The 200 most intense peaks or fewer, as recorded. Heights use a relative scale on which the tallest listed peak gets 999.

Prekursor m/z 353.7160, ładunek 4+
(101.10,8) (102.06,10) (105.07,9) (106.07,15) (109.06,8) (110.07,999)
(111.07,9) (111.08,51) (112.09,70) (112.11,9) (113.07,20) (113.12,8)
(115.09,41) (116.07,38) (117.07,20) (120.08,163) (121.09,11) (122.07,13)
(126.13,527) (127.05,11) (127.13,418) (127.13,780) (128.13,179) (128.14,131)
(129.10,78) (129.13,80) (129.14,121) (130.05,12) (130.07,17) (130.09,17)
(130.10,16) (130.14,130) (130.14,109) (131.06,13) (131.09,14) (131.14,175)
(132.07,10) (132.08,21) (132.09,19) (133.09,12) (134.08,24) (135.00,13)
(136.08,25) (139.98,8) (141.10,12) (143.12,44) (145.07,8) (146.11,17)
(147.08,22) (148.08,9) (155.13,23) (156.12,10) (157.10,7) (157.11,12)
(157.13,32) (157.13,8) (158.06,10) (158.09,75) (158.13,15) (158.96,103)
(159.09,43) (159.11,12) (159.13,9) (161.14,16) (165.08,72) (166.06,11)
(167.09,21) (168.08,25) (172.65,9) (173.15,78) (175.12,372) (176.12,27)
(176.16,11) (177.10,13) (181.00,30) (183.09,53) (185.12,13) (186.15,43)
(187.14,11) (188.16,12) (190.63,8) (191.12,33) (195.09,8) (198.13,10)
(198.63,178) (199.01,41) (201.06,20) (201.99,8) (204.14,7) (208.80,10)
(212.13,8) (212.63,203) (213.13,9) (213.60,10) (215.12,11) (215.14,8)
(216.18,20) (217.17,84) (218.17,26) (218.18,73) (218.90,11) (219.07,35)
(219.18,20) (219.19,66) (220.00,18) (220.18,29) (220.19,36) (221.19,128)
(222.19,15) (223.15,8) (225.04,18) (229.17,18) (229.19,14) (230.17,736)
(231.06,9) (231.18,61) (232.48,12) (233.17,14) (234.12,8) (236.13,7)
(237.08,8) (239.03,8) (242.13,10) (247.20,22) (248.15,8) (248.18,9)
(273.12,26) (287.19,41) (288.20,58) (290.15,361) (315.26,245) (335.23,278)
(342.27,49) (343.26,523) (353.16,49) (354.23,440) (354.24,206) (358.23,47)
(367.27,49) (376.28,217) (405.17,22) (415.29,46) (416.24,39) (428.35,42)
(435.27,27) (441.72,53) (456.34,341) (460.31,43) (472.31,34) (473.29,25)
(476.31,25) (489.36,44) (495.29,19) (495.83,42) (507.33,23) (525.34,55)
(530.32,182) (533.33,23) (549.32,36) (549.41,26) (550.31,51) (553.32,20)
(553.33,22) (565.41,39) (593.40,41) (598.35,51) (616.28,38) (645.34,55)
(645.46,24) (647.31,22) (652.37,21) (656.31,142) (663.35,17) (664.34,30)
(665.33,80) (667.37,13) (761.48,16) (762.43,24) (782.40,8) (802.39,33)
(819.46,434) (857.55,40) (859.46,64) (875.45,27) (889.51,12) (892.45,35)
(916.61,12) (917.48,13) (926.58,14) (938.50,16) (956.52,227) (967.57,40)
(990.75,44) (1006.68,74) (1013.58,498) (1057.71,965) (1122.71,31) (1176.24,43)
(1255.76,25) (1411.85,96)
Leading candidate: [TMT6plex]-ILHGK[TMT6plex]DDR, near certain
PTMs: a TMT 6/10/11-plex tag on the N-terminus and a TMT 6/10/11-plex tag on K5; Precursor error: +0.0 ppm; Intensity explained: 52%; Bonds covered: 7 of 7; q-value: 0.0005; Measured neutral mass: 1410.835 Da; Order not fixed by the main ion series: none
Interpreted peaks: 110.07 (imm. H) | 127.13 (reporter) | 230.17 (cleaved tag) | 126.13 (reporter) | 343.26 (b1) | 819.46 (y5) | 127.13 (reporter) | 175.12 (y1) | 290.15 (y2) | 456.34 (b2) | 315.26 (a1) | 956.52 (y6) | 530.32 (int. GK[TMT6plex]D) | 128.13 (reporter) | 131.14 (reporter) | 128.14 (reporter) | 130.14 (reporter) | 129.14 (reporter) | 130.14 (reporter) | 1411.85 (precursor) | 129.13 (reporter) | 158.09 (y1-NH3) | 112.09 (imm. R-NH3) | 231.18 (cleaved tag M+1) | 645.34 (int. GK[TMT6plex]DD) | 111.08 (imm. H M+1) | 495.83 (b5-NH3²⁺) | 428.35 (a2) | 593.40 (b3) | 565.41 (a3) | 1122.71 (b6) | 176.12 (y1 M+1) | 273.12 (y2-NH3) | 762.43 (y4) | 405.17 (y3) | 938.50 (y6-H2O) | 667.37 (int. HGK[TMT6plex]D) | 157.11 (y1-H2O)

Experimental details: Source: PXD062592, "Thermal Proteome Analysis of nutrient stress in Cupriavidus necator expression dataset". This sample is of Cupriavidus necator H16 origin. Sample conditions: strain: H16; material: cells. Proteins were digested with trypsin. Spectra were acquired on Q Exactive. Fragment m/z values are singly charged equivalents where a charge could be assigned, and as recorded otherwise.